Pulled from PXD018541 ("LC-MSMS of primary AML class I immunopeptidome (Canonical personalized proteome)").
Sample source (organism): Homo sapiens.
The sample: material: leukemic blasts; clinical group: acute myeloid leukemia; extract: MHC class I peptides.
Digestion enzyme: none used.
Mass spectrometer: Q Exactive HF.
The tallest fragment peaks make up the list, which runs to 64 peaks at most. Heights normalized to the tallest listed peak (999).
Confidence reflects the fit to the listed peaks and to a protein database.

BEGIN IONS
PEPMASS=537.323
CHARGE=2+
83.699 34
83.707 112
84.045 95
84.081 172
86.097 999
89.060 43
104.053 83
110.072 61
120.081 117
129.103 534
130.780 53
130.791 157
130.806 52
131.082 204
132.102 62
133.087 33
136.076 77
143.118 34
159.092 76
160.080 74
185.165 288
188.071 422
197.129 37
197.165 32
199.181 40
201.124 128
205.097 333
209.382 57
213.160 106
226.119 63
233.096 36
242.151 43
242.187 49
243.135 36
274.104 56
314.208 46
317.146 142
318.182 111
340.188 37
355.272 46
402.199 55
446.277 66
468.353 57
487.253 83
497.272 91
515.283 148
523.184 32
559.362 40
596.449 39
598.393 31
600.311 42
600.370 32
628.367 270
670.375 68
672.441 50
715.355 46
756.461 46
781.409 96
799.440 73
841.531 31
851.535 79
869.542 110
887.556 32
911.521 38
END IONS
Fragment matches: [(205.097, "y1 +W"), (318.182, "y2 +I"), (446.277, "y3 +K"), (559.362, "y4 +I"), (672.441, "y5 +L"), (274.104, "b3 +SAD"), (402.199, "b4 +K"), (515.283, "b5 +L"), (628.367, "b6 +I"), (756.461, "b7 +K"), (869.542, "b8 +I"), (497.272, "b5-H2O"), (851.535, "b8-H2O"), (131.082, "a2"), (600.370, "a6"), (355.272, "int(KLI)"), (468.353, "int(LIKI)"), (84.081, "imm. K-NH3"), (86.097, "imm. L/I"), (159.092, "imm. W")]
Matches:
  SADKLIKIW - 99%
Mods: none
Calculated monoisotopic mass: 1072.6281 Da
Intensity explained: 44%
Backbone bonds with an ion: 6 of 8
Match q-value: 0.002
Taxon: Homo sapiens